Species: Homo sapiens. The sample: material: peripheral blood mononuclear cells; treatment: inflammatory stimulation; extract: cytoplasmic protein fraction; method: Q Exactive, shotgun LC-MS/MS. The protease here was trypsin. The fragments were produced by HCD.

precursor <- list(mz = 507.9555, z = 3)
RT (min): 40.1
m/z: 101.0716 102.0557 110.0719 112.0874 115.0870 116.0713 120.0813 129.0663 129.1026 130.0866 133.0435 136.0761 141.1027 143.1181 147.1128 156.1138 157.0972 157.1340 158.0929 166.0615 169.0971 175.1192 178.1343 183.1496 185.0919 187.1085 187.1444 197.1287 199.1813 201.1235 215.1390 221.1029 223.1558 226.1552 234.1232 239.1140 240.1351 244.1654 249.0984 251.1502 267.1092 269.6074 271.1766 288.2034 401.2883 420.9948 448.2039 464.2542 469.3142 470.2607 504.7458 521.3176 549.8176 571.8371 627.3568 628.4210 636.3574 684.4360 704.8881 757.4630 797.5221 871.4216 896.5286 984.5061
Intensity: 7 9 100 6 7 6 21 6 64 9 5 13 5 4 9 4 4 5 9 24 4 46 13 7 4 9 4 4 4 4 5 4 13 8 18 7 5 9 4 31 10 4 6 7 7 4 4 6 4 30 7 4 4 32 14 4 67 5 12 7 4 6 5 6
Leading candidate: LHETQRENLLLR [0.99]
Calculated monoisotopic mass: 1520.8423 Da
Bonds covered: 10 of 11
Protein match: Coiled-coil domain-containing protein 88B (CCDC88B, A6NC98)
Protein positions: 384-395
Marked peaks: Q immonium 101.0716 | E immonium 102.0557 | H immonium 110.0719 | R-NH3 immonium 112.0874 | y1-NH3+ 158.0929 | y1+ 175.1192 | a2+ 223.1558 | int HE-CO 239.1140 | int HE-H2O 249.0984 | b2+ 251.1502 | int HE 267.1092 | y2-NH3+ 271.1766 | y2+ 288.2034 | y3+ 401.2883 | y11+++ 470.2607 | b8++ 504.7458 | y8++ 521.3176 | y9++ 571.8371 | y10-H2O++ 627.3568 | y5+ 628.4210 | y10++ 636.3574 | y11++ 704.8881 | y6+ 757.4630 | y7-NH3+ 896.5286